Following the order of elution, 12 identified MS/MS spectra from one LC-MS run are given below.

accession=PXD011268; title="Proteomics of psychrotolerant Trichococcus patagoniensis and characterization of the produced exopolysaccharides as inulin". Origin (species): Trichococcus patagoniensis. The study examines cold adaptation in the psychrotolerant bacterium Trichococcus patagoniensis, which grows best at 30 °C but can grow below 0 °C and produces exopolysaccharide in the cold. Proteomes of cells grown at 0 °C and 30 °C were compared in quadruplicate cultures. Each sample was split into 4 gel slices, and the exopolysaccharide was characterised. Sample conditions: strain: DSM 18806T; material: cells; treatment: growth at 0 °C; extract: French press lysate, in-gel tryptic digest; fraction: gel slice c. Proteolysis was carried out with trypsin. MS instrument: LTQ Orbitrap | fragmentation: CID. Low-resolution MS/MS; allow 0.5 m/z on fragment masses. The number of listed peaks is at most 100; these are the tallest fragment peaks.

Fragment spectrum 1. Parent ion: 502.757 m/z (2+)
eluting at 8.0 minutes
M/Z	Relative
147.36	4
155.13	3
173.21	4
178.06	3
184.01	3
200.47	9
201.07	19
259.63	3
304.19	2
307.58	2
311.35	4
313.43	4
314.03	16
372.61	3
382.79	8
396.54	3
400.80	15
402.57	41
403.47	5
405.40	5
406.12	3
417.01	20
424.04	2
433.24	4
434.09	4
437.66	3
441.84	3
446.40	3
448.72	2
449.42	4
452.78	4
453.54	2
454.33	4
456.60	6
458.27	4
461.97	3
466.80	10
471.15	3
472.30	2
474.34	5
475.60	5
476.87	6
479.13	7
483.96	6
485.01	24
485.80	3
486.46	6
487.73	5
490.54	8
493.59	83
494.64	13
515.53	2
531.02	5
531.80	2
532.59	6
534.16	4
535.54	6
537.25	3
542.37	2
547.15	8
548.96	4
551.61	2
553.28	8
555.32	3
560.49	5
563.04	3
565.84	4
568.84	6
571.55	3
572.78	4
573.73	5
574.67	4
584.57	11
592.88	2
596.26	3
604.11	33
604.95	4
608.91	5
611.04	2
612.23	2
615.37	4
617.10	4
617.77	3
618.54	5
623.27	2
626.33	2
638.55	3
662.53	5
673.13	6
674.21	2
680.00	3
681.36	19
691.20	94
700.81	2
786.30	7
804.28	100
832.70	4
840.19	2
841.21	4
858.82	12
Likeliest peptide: AELSGNTGQK (prob. 99%)
Share of listed intensity explained: 51%; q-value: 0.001; Protein match: L-lactate dehydrogenase (ldh, A0A2T5IPC0); Order not fixed by the main ion series: A1-E2, T7-K10
Identified fragments:
- 201.07: b2
- 314.03: b3
- 400.80: b4
- 402.57: y8(2+)
- 433.24: y4
- 493.59: precursor-H2O(2+)
- 547.15: y5
- 604.11: y6
- 604.95: y6 isotope
- 691.20: y7
- 786.30: y8-H2O
- 804.28: y8
- 841.21: b9-NH3

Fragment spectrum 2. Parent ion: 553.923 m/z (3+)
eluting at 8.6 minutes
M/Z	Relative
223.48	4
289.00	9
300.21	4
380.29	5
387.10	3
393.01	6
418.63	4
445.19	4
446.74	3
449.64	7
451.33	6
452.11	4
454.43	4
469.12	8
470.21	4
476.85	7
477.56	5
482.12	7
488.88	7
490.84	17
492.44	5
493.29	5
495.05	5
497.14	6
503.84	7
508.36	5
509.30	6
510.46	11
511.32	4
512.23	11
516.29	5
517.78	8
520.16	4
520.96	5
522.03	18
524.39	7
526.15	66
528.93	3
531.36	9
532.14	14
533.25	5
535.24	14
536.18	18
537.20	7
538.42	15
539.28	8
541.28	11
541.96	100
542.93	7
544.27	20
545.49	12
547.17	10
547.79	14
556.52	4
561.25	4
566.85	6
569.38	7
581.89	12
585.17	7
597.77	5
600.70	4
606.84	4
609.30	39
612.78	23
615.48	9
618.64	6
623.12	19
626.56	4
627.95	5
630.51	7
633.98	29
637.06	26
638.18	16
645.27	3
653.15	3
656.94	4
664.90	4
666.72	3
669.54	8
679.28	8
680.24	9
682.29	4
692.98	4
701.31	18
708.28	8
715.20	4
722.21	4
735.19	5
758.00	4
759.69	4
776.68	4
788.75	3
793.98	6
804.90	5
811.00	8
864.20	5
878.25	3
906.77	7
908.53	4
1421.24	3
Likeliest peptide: RHESIENNASEAM[Oxidation]R (prob. 99%)
Share of listed intensity explained: 22%; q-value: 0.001; Protein match: Cof subfamily protein (Haloacid dehalogenase superfamily)/HAD superfamily hydrolase (TIGR01484 family) (C8U37_101198, A0A2T5IRB3); Order not fixed by the main ion series: R1-I5, E6-N8, M13-R14
Identified fragments:
- 393.01: y3
- 490.84: b8(2+)
- 522.03: y4
- 526.15: b9(2+)
- 609.30: y5
- 623.12: b5
- 633.98: b11(2+)
- 669.54: b12(2+)
- 680.24: y6

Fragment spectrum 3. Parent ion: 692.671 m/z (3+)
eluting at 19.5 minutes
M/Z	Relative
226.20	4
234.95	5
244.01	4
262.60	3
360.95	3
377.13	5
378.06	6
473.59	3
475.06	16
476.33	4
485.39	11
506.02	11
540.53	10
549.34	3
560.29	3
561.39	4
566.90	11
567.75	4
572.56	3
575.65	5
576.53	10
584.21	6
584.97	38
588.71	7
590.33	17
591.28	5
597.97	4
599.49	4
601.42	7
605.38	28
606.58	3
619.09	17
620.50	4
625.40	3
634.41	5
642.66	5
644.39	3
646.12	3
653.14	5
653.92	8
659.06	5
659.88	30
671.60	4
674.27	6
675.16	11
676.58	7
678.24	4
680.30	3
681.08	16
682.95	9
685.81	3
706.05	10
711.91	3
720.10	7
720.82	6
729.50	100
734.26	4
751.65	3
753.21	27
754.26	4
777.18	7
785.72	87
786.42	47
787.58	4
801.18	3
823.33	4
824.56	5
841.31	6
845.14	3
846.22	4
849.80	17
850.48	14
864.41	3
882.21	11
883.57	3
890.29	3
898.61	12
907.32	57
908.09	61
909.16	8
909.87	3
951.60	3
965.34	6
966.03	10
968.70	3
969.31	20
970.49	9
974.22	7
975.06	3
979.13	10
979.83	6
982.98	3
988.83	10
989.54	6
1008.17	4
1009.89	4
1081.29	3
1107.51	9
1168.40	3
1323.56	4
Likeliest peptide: VYDKISSDAQSEYDATRK (prob. 99%)
Share of listed intensity explained: 56%; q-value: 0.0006; Protein match: Peptide chain release factor 1 (prfA, A0A2T5IN49); Order not fixed by the main ion series: S7-D8, Y13-D14, A15-R17
Identified fragments:
- 234.95: a2
- 378.06: b3
- 475.06: y4
- 506.02: b4
- 540.53: y9-NH3(2+) or y9-H2O(2+)
- 566.90: y15(3+)
- 584.97: y10(2+)
- 605.38: y16(3+)
- 619.09: b5
- 706.05: b6
- 729.50: y13(2+)
- 753.21: y6
- 754.26: y6 isotope
- 785.72: y14(2+)
- 801.18: b14(2+)
- 849.80: y15(2+)
- 882.21: y7
- 907.32: y16(2+)
- 908.09: b8
- 909.16: b8 isotope
- 965.34: b17(2+)
- 969.31: y8
- 970.49: y8 isotope
- 979.13: b9
- 988.83: y17(2+)
- 1168.40: y10

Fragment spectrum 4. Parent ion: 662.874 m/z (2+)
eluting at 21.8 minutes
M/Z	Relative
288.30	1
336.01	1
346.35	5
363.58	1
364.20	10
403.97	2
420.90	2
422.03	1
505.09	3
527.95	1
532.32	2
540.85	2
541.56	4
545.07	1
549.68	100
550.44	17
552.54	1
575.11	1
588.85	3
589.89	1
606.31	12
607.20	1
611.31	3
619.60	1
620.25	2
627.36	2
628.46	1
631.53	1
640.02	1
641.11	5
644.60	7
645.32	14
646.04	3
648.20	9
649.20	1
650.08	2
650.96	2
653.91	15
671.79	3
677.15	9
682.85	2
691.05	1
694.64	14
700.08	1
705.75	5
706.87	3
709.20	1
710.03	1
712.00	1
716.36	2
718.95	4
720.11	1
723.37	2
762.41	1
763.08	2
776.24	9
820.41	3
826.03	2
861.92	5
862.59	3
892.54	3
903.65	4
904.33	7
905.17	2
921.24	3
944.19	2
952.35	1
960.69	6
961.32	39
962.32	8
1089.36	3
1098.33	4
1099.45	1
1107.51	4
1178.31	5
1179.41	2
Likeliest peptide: LLHGQVATTWAK (prob. 99%)
Share of listed intensity explained: 59%; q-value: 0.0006; Protein match: PTS system mannose-specific EIIAB component (C8U37_10881, A0A2T5IL11); Order not fixed by the main ion series: G4-Q5, A7-T8
Identified fragments:
- 364.20: b3
- 505.09: y4
- 549.68: y10(2+)
- 606.31: y5 or y11(2+)
- 620.25: a6
- 648.20: b6
- 649.20: b6 isotope
- 653.91: precursor-H2O(2+)
- 677.15: y6
- 776.24: y7
- 820.41: b8
- 921.24: b9
- 961.32: y9
- 962.32: y9 isotope
- 1089.36: b10-H2O
- 1098.33: y10
- 1099.45: y10 isotope
- 1107.51: b10
- 1178.31: b11
- 1179.41: b11 isotope

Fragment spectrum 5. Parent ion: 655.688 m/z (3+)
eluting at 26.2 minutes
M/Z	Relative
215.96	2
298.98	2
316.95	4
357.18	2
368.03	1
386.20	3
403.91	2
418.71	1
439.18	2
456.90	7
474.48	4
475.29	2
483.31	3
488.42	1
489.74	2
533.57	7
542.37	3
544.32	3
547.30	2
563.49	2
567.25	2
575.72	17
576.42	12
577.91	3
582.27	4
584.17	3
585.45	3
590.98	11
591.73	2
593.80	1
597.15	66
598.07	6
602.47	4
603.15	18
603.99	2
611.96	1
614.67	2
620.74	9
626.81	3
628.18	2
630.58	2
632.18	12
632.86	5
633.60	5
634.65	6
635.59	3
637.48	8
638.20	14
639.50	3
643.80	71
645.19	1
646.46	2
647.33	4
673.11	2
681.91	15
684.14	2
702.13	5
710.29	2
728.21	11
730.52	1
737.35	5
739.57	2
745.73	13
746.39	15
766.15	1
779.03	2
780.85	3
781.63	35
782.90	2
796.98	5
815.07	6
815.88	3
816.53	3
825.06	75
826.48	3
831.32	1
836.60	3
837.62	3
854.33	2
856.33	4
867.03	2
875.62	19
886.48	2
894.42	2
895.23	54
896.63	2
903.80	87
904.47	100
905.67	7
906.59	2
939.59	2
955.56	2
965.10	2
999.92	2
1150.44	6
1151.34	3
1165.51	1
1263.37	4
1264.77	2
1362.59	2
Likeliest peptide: SAGTSAQVLGQEGKYTLVR (prob. 99%)
Share of listed intensity explained: 45%; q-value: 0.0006; Protein match: Large ribosomal subunit protein uL2 (rplB, A0A2T5IPC1); Order not fixed by the main ion series: G13-R19
Identified fragments:
- 386.20: b5-H2O
- 483.31: y8(2+)
- 547.30: y9(2+)
- 575.72: y10(2+)
- 597.15: y17-H2O(3+)
- 603.15: b7 or y17(3+)
- 620.74: y18-H2O(3+)
- 632.18: y11(2+)
- 681.91: y12(2+)
- 746.39: y13(2+)
- 781.63: y14(2+)
- 825.06: y15(2+)
- 836.60: y7
- 875.62: y16(2+)
- 904.47: y17(2+)
- 939.59: y18(2+)

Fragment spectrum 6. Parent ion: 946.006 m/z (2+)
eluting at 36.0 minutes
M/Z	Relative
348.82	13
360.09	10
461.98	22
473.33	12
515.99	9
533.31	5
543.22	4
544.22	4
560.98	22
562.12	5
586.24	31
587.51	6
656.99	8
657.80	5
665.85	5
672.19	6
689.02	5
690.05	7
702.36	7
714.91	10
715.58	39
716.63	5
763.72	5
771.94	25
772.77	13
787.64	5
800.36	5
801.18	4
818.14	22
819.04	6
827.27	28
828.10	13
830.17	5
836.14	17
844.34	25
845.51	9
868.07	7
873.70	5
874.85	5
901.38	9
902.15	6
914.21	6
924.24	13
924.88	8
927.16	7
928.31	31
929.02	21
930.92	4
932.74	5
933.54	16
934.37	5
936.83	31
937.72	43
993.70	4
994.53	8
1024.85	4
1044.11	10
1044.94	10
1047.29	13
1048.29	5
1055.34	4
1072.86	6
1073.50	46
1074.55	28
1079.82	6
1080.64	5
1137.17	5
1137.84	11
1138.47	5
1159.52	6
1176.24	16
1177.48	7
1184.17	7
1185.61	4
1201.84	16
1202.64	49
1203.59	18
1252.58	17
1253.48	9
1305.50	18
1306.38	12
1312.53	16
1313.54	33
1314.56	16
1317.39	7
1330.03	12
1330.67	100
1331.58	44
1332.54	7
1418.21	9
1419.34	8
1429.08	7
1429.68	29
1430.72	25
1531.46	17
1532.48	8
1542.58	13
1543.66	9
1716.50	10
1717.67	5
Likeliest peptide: GYQLVQEKTEELLNAR (prob. 99%)
Share of listed intensity explained: 68%; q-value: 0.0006; Protein match: Glycogen synthase (glgA, A0A2T5IN53); Order not fixed by the main ion series: G1-Y2, K8-T9, N14-R16
Identified fragments:
- 348.82: b3
- 360.09: y3
- 461.98: b4
- 473.33: y4 or y8(2+)
- 533.31: a5
- 543.22: b5-H2O
- 544.22: b5-NH3
- 560.98: b5
- 562.12: b5 isotope
- 586.24: y5
- 665.85: y11(2+)
- 672.19: b6-NH3
- 715.58: y12(2+) or y6
- 771.94: y13(2+)
- 800.36: b7-H2O
- 818.14: b7
- 819.04: b7 isotope
- 836.14: y14(2+)
- 844.34: y7
- 845.51: y7 isotope
- 928.31: b8-H2O or y8-NH3
- 936.83: precursor-H2O(2+)
- 937.72: precursor-NH3(2+)
- 1047.29: b9
- 1048.29: b9 isotope
- 1055.34: y9-H2O
- 1073.50: y9
- 1074.55: y9 isotope
- 1159.52: b10-NH3
- 1176.24: b10
- 1185.61: y10-NH3
- 1202.64: y10
- 1203.59: y10 isotope
- 1305.50: b11
- 1306.38: b11 isotope
- 1312.53: y11-H2O
- 1313.54: y11-NH3
- 1314.56: y11-NH3 isotope
- 1330.67: y11
- 1331.58: y11 isotope
- 1429.68: y12
- 1430.72: y12 isotope
- 1531.46: b13
- 1532.48: b13 isotope
- 1542.58: y13
- 1543.66: y13 isotope

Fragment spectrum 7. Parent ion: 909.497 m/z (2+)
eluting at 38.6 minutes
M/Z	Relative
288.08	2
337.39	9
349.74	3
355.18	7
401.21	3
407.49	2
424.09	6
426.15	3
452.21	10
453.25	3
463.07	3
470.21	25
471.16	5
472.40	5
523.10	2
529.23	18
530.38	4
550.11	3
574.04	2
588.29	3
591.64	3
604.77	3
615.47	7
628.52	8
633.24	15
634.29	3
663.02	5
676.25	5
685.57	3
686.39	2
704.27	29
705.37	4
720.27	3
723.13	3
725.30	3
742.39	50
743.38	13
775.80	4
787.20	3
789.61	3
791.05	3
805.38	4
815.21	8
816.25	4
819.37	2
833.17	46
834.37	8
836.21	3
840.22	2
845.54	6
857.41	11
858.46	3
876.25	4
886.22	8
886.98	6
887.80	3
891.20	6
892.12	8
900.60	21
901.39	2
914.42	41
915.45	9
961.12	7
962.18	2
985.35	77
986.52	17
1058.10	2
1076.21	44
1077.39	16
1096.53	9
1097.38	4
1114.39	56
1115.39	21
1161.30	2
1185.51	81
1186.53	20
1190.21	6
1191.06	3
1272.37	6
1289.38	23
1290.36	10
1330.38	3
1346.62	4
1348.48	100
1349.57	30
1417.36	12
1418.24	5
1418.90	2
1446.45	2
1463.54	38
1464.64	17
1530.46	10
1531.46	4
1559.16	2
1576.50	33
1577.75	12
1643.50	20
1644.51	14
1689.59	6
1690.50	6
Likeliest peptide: KLLDYAEAGDNVGALLR (prob. 99%)
Share of listed intensity explained: 86%; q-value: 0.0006; Protein match: Elongation factor Tu (tuf, A0A2T5IP87); Order not fixed by the main ion series: none
Identified fragments:
- 288.08: y2
- 355.18: b3
- 401.21: y3
- 452.21: b4-H2O
- 470.21: b4
- 471.16: b4 isotope
- 529.23: y5
- 530.38: y5 isotope
- 628.52: y6
- 633.24: b5
- 634.29: b5 isotope
- 676.25: a6
- 704.27: b6
- 705.37: b6 isotope
- 725.30: y7-NH3
- 742.39: y7
- 743.38: y7 isotope
- 805.38: a7
- 815.21: b7-H2O
- 833.17: b7
- 834.37: b7 isotope
- 840.22: y8-NH3
- 857.41: y8
- 858.46: y8 isotope
- 886.22: b8-H2O
- 900.60: precursor-H2O(2+)
- 914.42: y9
- 915.45: y9 isotope
- 985.35: y10
- 986.52: y10 isotope
- 1076.21: b10
- 1077.39: b10 isotope
- 1096.53: y11-H2O
- 1114.39: y11
- 1115.39: y11 isotope
- 1185.51: y12
- 1186.53: y12 isotope
- 1272.37: b12-NH3
- 1289.38: b12
- 1290.36: b12 isotope
- 1346.62: b13
- 1348.48: y13
- 1349.57: y13 isotope
- 1417.36: b14
- 1418.24: b14 isotope
- 1446.45: y14-NH3
- 1463.54: y14
- 1464.64: y14 isotope
- 1530.46: b15
- 1531.46: b15 isotope
- 1576.50: y15
- 1643.50: b16
- 1644.51: b16 isotope
- 1689.59: y16
- 1690.50: y16 isotope

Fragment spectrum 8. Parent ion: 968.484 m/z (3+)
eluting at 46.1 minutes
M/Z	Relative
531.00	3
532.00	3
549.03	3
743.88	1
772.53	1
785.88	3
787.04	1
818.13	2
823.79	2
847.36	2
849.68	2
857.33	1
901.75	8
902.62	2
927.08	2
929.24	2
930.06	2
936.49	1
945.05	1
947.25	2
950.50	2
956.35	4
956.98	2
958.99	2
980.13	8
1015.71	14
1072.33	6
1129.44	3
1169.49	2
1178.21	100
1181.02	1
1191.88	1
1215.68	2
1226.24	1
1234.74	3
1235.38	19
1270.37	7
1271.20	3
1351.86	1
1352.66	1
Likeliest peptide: EAYANPDLATNEAYQYAAIRNILYR (prob. 90%)
Share of listed intensity explained: 74%; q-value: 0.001; Protein match: Glucose-6-phosphate isomerase (pgi, A0A2T5IJ61); Order not fixed by the main ion series: E1-A2, Y3-A4, T10-R25
Identified fragments:
- 549.03: b5
- 785.88: y20(3+)
- 901.75: y23(3+)
- 980.13: y16(2+)
- 1015.71: y17(2+)
- 1072.33: y18(2+)
- 1129.44: y19(2+)
- 1178.21: y20(2+)
- 1234.74: y10-H2O
- 1235.38: y21(2+)

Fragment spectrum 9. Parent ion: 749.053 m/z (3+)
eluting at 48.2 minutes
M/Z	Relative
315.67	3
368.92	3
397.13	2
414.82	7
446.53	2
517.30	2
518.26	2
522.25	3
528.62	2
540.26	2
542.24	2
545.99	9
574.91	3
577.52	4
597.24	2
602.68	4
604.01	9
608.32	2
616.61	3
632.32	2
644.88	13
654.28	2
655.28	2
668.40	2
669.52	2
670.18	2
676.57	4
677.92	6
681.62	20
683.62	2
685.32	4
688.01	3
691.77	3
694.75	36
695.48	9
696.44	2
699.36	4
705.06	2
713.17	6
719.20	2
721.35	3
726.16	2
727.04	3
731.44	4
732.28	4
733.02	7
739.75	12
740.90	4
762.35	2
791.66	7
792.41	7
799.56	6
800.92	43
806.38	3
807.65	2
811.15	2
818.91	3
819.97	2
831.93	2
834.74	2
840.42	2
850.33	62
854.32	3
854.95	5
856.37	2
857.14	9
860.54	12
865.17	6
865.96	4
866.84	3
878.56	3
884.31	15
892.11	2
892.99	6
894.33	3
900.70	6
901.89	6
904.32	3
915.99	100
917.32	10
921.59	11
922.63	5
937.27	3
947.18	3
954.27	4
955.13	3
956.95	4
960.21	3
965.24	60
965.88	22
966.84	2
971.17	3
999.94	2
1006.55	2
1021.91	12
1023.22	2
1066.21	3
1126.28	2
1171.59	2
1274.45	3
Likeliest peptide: SDIVMVVLNAEEGIQEQDKK (prob. 99%)
Share of listed intensity explained: 52%; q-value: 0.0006; Protein match: GTPase Der (der, A0A2T5ILJ8); Order not fixed by the main ion series: S1-D2, V7-L8, A10-K20
Identified fragments:
- 414.82: b4
- 545.99: b5
- 644.88: b6
- 681.62: y18(3+)
- 694.75: y12(2+)
- 800.92: y14(2+)
- 850.33: y15(2+)
- 857.14: b8
- 915.99: y16(2+)
- 965.24: y17(2+)
- 971.17: b9
- 1021.91: y18(2+)
- 1274.45: y11

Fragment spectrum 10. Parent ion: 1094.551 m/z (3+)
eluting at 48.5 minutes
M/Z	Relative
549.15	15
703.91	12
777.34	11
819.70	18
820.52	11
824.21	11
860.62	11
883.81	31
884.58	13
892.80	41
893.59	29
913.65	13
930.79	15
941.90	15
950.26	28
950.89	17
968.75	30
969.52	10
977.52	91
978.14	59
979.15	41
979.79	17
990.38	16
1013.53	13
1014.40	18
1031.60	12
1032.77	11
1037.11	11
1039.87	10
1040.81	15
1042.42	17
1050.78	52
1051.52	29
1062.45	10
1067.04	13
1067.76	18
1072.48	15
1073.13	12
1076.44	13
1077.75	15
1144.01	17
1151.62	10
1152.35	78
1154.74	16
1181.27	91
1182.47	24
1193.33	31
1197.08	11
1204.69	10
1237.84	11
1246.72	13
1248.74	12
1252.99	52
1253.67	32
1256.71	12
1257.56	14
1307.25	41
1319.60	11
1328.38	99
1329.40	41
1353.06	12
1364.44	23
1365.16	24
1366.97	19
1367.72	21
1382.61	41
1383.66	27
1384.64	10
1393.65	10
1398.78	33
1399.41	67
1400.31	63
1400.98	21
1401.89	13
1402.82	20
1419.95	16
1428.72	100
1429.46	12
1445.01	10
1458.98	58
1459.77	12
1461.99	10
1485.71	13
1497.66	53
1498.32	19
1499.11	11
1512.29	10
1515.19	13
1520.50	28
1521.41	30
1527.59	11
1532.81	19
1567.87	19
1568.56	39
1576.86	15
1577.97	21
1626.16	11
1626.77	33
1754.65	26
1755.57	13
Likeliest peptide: LQALGADVERVTEDEQKAFSDSDVEALFAK (prob. 99%)
Share of listed intensity explained: 55%; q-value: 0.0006; Protein match: UDP-N-acetylglucosamine 1-carboxyvinyltransferase (murA, A0A2T5IN66); Order not fixed by the main ion series: L1-Q2, A3-L4, G5-D7, R10-E13, S20-D23, V24-E25
Identified fragments:
- 549.15: y5
- 777.34: y7
- 892.80: y16(2+)
- 950.26: y17(2+)
- 977.52: b18(2+)
- 1050.78: b19(2+)
- 1152.35: b11 or b21(2+)
- 1181.27: y11
- 1182.47: y11 isotope
- 1193.33: y21(2+)
- 1252.99: b23(2+)
- 1257.56: y22(2+)
- 1307.25: y23(2+)
- 1328.38: y12
- 1329.40: y12 isotope
- 1364.44: y24(2+) or b13-H2O
- 1366.97: b25(2+)
- 1382.61: b13
- 1383.66: b13 isotope
- 1393.65: b26-H2O(2+)
- 1399.41: y13
- 1400.31: y13 isotope
- 1402.82: b26(2+)
- 1428.72: y26(2+)
- 1458.98: b27(2+)
- 1497.66: b14
- 1520.50: y28(2+)
- 1527.59: y14
- 1532.81: b28(2+)
- 1568.56: b29(2+)
- 1626.77: b15
- 1754.65: b16
- 1755.57: b16 isotope

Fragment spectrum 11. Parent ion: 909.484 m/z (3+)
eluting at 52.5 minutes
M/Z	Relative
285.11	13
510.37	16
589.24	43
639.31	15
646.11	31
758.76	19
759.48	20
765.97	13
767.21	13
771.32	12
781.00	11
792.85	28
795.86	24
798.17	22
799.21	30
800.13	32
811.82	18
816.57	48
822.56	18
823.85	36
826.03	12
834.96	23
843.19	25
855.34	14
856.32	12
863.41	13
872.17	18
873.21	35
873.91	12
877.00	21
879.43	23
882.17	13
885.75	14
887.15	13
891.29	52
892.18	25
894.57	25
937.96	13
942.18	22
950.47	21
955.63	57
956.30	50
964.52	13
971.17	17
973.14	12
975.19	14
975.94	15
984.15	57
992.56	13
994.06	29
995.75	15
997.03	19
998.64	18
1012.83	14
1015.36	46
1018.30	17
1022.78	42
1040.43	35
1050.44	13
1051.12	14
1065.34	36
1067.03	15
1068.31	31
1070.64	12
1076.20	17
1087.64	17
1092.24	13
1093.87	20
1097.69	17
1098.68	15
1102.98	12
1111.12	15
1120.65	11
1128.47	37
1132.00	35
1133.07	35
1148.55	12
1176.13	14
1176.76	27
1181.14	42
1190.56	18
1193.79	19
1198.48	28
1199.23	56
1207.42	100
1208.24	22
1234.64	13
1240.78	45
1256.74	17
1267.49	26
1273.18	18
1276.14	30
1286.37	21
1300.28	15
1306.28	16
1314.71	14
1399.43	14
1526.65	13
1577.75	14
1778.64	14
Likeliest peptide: AGLAPEEVDSVIFGNVLQAGIGQNTAR (prob. 99%)
Share of listed intensity explained: 28%; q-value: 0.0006; Protein match: acetyl-CoA C-acetyltransferase (C8U37_11927, A0A2T5IE06); Order not fixed by the main ion series: A1-A4, P5-V8, I12-V16, Q23-N24, A26-R27
Identified fragments:
- 589.24: y5
- 646.11: y6
- 767.21: b8
- 798.17: y8-H2O
- 800.13: b16(2+)
- 816.57: y8
- 879.43: y17(2+)
- 882.17: b9
- 887.15: y9
- 955.63: b19(2+)
- 984.15: b20(2+)
- 1015.36: y10
- 1050.44: b11-H2O
- 1068.31: b11
- 1128.47: y11
- 1190.56: b24(2+)
- 1207.42: y23(2+)
- 1240.78: b25(2+)

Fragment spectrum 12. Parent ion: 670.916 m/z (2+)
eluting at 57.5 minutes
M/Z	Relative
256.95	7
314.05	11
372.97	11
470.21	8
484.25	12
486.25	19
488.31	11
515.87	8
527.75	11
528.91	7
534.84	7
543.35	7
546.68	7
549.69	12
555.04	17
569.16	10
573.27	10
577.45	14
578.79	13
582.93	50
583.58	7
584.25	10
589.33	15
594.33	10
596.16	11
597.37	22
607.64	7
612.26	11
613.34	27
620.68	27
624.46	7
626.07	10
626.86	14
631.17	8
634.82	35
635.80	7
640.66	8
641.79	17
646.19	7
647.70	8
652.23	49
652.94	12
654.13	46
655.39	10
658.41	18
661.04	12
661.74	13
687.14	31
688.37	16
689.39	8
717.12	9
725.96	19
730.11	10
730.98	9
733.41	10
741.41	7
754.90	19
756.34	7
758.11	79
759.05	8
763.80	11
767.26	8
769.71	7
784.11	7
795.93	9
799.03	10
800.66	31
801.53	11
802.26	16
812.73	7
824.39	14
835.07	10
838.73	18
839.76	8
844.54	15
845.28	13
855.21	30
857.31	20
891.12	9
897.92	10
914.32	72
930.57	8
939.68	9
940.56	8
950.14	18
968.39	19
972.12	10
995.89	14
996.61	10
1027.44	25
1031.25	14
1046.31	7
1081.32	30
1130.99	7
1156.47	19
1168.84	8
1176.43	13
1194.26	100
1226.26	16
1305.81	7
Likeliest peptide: AIELGVANSILIK (prob. 99%)
Share of listed intensity explained: 39%; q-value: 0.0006; Protein match: Enolase (eno, A0A2T5IN80); Order not fixed by the main ion series: A1-I2
Identified fragments:
- 314.05: b3
- 372.97: y3
- 486.25: y4
- 573.27: y5
- 578.79: y11(2+)
- 582.93: b6
- 654.13: b7
- 661.74: precursor-H2O(2+)
- 687.14: y6
- 758.11: y7
- 759.05: y7 isotope
- 855.21: b9
- 857.31: y8
- 914.32: y9
- 968.39: b10
- 1027.44: y10
- 1081.32: b11
- 1156.47: y11
- 1176.43: b12-H2O
- 1194.26: b12